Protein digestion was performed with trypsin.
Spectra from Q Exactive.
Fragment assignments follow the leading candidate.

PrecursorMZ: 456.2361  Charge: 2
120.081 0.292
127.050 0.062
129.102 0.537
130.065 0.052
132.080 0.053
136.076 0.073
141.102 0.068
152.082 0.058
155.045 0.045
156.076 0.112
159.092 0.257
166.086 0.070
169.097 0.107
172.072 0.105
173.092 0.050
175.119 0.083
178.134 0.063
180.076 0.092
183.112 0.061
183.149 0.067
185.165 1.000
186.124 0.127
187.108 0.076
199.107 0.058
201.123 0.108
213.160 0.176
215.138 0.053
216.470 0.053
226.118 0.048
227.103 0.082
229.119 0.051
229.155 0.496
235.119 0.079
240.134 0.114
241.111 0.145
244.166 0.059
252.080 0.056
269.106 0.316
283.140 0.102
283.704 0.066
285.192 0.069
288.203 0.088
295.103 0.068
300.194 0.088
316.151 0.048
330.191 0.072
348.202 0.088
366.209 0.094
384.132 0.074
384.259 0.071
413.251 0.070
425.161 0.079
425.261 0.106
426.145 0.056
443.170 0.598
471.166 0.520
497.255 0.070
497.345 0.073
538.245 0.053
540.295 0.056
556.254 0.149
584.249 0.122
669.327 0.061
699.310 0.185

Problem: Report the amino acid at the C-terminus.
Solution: L/I, that is, leucine or isoleucine.

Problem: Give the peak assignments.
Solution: 229.155 -> y2; 366.209 -> y3; 497.255 -> y4; 699.310 -> y6; 213.160 -> b2; 300.194 -> b3; 348.202 -> y3-18; 185.165 -> a2; 316.151 -> internal LSD; 384.132 -> internal DMH; 471.166 -> internal SDMH

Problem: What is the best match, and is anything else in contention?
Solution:
1. VLSDMHPL - 98%